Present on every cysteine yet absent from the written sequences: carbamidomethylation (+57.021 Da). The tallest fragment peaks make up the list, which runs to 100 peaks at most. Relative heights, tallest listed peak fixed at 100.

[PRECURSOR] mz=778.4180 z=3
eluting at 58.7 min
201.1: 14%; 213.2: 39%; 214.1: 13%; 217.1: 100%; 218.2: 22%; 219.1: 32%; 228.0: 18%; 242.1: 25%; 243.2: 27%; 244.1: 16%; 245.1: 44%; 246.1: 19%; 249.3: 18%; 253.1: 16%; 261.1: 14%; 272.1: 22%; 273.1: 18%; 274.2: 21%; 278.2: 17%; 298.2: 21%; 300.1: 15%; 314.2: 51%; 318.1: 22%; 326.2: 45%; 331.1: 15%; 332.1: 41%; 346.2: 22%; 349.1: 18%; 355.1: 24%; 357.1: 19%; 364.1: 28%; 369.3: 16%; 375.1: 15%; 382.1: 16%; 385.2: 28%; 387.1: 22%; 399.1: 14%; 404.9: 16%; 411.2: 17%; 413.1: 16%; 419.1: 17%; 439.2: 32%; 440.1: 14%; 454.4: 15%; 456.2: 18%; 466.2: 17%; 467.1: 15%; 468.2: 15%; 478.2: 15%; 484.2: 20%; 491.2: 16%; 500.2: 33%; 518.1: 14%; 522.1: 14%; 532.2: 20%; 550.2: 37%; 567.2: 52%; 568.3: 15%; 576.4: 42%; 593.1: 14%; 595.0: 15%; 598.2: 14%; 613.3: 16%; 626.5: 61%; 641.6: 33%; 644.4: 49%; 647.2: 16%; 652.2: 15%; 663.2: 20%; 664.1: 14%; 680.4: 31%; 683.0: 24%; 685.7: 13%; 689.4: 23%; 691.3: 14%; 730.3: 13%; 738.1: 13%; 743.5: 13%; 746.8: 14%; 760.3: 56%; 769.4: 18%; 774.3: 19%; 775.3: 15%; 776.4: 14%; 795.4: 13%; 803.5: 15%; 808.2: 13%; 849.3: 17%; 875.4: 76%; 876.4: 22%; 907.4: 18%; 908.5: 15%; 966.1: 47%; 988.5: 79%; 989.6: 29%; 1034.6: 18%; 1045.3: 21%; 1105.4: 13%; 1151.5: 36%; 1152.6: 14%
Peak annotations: y3 +LAK = 331.1 | y8 = 774.3 | y13++ = 626.5 | y14++ +I = 683.0 | y15++ +Q = 746.8 | y16++ +L = 803.5 | y19++ +PDI = 966.1 | y19+++ = 644.4 | y21++ +SA = 1045.3 | b2 +LM = 245.1 | b3 +S = 332.1 | b5 +AP = 500.2 | b4-H2O = 385.2 | a2 = 217.1 | b3-H2O or y3-NH3 = 314.2
Best match: LMSAPDILQIPGAHDGMAALLAK
Confidence in the match: 99%
Calculated mass: 2332.2283 Da; Precursor error: +1.7 ppm; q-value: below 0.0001; From protein: 2-methylisocitrate lyase (mmgF, P54528); Position in protein: 21-43; Observed mass: 2332.232 Da

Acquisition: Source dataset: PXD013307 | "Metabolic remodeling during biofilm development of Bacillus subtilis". Origin (species): Bacillus subtilis subsp. subtilis NCIB 3610 = ATCC 6051 = DSM 10. Time-resolved study of metabolic remodeling during pellicle biofilm development in Bacillus subtilis, combining metabolomics, transcriptomics and proteomics. Biofilm cells were sampled at time points from 8 to 32 hours of growth; these runs are proteomic analyses of late biofilm time points. Sample conditions: strain: NCIB 3610; material: pellicle biofilm cells; time: 32 h. Peptides were generated by digestion with trypsin. Frag. method: HCD. Expect fragment mass errors of up to 0.5 m/z.